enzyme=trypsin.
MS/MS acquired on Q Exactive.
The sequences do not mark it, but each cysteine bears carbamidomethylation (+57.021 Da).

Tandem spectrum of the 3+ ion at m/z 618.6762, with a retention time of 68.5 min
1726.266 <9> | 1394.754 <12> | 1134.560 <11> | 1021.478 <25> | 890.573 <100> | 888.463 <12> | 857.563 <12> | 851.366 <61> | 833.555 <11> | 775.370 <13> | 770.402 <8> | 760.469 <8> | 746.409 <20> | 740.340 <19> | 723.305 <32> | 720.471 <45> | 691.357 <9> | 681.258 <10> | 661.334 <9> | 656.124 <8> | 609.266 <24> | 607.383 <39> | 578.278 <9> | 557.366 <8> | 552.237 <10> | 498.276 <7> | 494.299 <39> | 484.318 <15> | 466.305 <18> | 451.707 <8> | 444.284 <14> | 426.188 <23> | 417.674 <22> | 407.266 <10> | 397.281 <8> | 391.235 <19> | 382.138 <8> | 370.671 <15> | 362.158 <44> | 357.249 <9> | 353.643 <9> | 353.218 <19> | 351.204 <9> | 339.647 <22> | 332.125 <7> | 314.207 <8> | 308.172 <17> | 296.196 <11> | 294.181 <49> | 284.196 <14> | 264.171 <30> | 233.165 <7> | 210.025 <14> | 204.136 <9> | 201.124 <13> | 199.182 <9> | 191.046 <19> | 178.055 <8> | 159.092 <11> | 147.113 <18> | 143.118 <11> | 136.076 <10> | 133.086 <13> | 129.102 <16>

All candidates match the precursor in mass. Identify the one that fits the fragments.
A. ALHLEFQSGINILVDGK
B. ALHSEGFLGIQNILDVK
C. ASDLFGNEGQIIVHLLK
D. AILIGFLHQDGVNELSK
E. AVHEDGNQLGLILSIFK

Pick E, AVHEDGNQLGLILSIFK.

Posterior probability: 0.99
Peak assignments: {"890.573": "y8", "851.366": "b8", "294.181": "y2", "720.471": "y6", "362.158": "b7++", "494.299": "y4", "607.383": "y5", "723.305": "b7", "1021.478": "b10", "609.266": "b6", "426.188": "b8++", "417.674": "b8-NH3++", "147.113": "y1", "308.172": "b3", "129.102": "y1-H2O", "284.196": "internal LGL", "201.124": "internal LS", "143.118": "a2", "833.555": "y7", "1134.560": "b11", "296.196": "internal ILS-H2O", "407.266": "y3", "552.237": "b5", "204.136": "y3++", "353.643": "b7-NH3++", "397.281": "internal LGLI", "314.207": "internal ILS", "382.138": "internal HED"}
Probably mixed in: DSFLNYFFGK/2 at m/z 619.30, with y3 351.204, y4 498.276, y5 661.334, y7 888.463